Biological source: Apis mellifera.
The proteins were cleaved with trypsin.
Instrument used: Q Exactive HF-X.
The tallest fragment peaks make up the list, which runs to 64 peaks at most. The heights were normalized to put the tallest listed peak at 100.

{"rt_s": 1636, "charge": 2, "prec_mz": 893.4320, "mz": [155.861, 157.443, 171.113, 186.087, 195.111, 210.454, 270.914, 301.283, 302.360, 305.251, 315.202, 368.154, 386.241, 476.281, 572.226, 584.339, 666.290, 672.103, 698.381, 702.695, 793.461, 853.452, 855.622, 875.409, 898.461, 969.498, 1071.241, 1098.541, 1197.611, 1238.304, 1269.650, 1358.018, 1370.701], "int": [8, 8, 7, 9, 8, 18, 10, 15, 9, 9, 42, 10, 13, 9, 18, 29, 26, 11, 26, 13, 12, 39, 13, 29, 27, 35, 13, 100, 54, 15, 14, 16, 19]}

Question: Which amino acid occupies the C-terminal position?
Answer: Lysine, i.e. K.

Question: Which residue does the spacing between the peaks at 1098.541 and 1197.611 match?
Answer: The spacing of 99.070 matches valine (V), whose residue mass is 99.068.

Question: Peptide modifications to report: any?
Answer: No modifications to list.

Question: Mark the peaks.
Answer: 315.202 = y3 +PAK, 386.241 = y4 +A, 584.339 = y6 +PT, 698.381 = y7 +N, 898.461 = y9 +AE, 969.498 = y10 +A, 1098.541 = y11 +E, 1197.611 = y12 +V, 186.087 = b2 +AN, 572.226 = b7-NH3, 171.113 = AV internal

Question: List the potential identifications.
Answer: ANSGSTAVEAAENPTAPAK
Certainty: 99%

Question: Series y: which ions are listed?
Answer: y3, y4, y6, y7, y9, y10, y11 and y12.

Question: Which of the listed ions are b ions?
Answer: b2.

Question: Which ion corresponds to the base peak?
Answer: The peak at m/z 1098.541 is the ion y11, which here means the last 11 residues (EAAENPTAPAK), charge 1+.